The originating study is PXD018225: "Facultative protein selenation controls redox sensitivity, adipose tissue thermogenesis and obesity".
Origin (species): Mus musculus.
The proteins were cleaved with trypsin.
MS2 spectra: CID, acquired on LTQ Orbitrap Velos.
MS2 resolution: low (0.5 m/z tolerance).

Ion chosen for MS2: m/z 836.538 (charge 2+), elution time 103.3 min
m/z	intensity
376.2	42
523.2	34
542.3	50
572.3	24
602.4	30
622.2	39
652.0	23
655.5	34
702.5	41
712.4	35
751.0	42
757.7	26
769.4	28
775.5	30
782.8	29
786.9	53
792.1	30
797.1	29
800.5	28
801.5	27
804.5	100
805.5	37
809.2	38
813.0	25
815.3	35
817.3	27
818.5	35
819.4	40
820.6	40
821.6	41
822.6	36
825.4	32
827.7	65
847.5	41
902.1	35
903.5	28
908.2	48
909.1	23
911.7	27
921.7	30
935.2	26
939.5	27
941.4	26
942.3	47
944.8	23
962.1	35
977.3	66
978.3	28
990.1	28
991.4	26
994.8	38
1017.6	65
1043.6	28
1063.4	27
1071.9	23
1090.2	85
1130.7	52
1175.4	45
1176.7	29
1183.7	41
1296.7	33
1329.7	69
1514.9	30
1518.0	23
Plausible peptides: {"[+229.1629]-IAQLGINMLLK[+229.1629]": "99%"}
Molecular formula: C71[13C]8H140N16[15N]2O18S
Bond coverage: 9 of 10
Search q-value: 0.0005
Measured neutral mass: 1671.061 Da
Order taken from the database: A2-Q3
Peak annotations:
* 376.2 = y1
* 602.4 = y3
* 847.5 = y5
* 1017.6 = y7
* 1130.7 = y8
* 1329.7 = y10
* 542.3 = b3
* 655.5 = b4
* 712.4 = b5
* 825.4 = b6
* 939.5 = b7
* 1183.7 = b9
* 1296.7 = b10
* 827.7 = prec-H2O++